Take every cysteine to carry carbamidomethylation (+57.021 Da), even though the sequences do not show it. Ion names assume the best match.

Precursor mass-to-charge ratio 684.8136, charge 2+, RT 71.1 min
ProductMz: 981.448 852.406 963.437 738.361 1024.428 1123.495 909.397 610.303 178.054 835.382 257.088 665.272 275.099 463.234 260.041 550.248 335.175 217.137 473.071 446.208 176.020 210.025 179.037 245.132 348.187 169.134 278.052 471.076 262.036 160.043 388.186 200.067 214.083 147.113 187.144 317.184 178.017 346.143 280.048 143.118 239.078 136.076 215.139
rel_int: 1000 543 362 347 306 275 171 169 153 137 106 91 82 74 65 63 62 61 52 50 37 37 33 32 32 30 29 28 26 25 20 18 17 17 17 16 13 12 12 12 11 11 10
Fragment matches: y1+ at 147.113, y3+ at 335.175, y4+ at 463.234, y5+ at 610.303, y7+ at 738.361, y8+ at 852.406, y9+ at 981.448, b3+ at 275.099, b4+ at 388.186, y4-NH3+ at 446.208, y8-NH3+ at 835.382, y9-H2O+ at 963.437, b2-H2O+ at 200.067, b3-H2O+ at 257.088
Potential peptides:
1. (carb)-SSGIENGAFQGMK, 0.90
Elemental formula: C56H89N17O21S | Calculated mass: 1367.6140 Da | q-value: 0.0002 | Source protein: Decorin (DCN, P07585) | Precursor neutral mass: 1367.613 Da | Stretches of unproven order: S1-G3, G7-A8, G11-M12

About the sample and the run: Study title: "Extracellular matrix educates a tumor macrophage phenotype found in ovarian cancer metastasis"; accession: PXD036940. The sample material stems from Homo sapiens. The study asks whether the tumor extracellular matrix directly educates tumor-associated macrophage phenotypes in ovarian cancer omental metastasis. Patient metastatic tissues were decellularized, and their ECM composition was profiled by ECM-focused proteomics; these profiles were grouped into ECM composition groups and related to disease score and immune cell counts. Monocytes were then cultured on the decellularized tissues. Decellularized tissue sections; ECM enriched, solubilized in 8 M urea, reduced, alkylated, Lys-C and trypsin digested; label-free nanoUPLC-MS/MS (Orbitrap), Mascot search. Sample details: clinical group: ovarian cancer metastasis; extract: ECM enrichment, urea solubilization, trypsin digest. Proteins were cut into peptides with trypsin. MS/MS acquired on Q Exactive.